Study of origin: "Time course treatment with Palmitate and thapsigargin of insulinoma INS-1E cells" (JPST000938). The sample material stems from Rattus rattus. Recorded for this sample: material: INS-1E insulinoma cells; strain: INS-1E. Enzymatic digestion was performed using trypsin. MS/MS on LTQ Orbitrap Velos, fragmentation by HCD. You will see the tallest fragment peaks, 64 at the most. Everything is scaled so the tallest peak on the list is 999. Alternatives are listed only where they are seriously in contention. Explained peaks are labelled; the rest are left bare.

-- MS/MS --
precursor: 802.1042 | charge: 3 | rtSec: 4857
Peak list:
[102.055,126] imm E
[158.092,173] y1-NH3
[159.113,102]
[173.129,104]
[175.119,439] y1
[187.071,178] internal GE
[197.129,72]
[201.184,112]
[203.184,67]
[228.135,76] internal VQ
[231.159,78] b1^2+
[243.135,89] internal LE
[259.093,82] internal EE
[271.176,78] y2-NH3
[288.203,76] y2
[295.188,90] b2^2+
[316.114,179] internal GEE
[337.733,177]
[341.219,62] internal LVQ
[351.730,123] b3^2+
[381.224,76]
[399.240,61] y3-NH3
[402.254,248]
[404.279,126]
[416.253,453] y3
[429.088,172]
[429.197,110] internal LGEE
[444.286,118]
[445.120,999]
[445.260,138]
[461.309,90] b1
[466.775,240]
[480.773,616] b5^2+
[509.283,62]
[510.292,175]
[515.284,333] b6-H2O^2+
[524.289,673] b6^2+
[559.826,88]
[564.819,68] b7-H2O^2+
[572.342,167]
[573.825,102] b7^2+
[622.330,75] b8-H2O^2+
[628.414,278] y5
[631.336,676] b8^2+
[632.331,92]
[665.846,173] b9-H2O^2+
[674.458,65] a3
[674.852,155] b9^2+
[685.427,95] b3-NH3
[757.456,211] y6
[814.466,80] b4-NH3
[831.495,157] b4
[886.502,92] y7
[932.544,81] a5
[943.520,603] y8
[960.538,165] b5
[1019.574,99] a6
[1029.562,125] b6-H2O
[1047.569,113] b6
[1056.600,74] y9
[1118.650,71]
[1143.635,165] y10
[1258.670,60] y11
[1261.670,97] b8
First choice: [iTRAQ8plex]-RQLEESVDSLGEELVQLR
Est. probability: 99%
PTMs: an iTRAQ 8-plex tag on the N-terminus
Molecular formula: C95[13C]7H174N29[15N]O36
Calculated monoisotopic mass: 2403.2912 Da
Error: -0.2 ppm
Protein: Kinesin-1 heavy chain (Kif5b, Q2PQA9)
Residues: 658-675
Measured neutral mass: 2403.291 Da
Order not fixed by the main ion series: L14-V15